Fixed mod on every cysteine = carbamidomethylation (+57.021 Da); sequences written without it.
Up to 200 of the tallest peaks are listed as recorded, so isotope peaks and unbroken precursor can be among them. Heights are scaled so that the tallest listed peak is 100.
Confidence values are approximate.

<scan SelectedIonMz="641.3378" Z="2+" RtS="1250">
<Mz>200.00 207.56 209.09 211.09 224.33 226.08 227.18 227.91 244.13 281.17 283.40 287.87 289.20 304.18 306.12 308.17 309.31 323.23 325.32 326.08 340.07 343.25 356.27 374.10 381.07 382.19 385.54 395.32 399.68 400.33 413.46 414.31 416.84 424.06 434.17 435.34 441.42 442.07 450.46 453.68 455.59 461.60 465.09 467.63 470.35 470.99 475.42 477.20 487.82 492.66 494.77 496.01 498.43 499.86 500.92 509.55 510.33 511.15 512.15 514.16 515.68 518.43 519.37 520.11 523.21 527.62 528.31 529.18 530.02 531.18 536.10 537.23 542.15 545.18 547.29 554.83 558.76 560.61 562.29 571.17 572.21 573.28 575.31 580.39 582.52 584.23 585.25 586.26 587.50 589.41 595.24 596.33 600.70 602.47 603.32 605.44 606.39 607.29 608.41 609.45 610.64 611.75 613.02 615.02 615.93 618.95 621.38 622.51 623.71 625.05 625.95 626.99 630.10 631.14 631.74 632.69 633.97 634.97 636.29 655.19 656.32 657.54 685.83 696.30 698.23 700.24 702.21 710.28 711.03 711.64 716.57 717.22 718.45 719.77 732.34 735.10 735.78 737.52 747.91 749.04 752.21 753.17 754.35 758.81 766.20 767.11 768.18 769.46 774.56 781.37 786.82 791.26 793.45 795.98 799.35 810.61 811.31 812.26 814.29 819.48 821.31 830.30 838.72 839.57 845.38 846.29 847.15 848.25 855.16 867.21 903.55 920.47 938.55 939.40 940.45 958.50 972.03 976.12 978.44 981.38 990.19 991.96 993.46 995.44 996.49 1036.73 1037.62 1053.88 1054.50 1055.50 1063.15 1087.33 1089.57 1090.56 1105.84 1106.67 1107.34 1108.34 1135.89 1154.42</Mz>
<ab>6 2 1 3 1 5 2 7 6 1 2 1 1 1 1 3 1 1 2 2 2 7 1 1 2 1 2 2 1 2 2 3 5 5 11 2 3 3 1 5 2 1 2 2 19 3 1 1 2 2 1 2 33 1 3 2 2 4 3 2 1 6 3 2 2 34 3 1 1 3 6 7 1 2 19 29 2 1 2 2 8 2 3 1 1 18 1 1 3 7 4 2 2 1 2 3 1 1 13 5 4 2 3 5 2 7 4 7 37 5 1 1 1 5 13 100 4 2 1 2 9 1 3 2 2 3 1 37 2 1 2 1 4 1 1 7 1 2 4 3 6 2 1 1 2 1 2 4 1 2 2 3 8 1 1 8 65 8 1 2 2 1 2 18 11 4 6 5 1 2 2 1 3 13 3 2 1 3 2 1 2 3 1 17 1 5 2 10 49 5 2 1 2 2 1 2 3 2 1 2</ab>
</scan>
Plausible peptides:
1) NIDKTYIQMR (almost certain, 99%)
Elemental formula: C55H92N16O17S
Monoisotopic mass: 1280.6547 Da
Protein match: tRNA uridine 5-carboxymethylaminomethyl modification enzyme MnmG (mnmG, A0A2T5IIG2)
Location: 75-84
Precursor neutral mass: 1280.661 Da
Order not shown by the fragments: Q8-R10
Fragment ions:
200.00: a2
211.09: b2-NH3
326.08: b3-NH3
434.17: y3
435.34: y3 iso1
470.35: y7 2+
527.62: y8 2+
547.29: y4
572.21: b5
573.28: b5 iso1
584.23: y9 2+
632.69: prec-H2O 2+
710.28: y5
811.31: y6
812.26: y6 iso1
939.40: y7
940.45: y7 iso1
1054.50: y8
1055.50: y8 iso1

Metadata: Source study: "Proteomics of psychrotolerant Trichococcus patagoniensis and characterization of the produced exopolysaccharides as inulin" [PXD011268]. The sample originates from Trichococcus patagoniensis. Sample conditions: strain: DSM 18806T; material: cells; treatment: growth at 0 °C; extract: French press lysate, in-gel tryptic digest; fraction: gel slice b. Digestion enzyme: trypsin. How were the spectra acquired? On LTQ Orbitrap, using CID. Fragment tolerance: 0.5 m/z.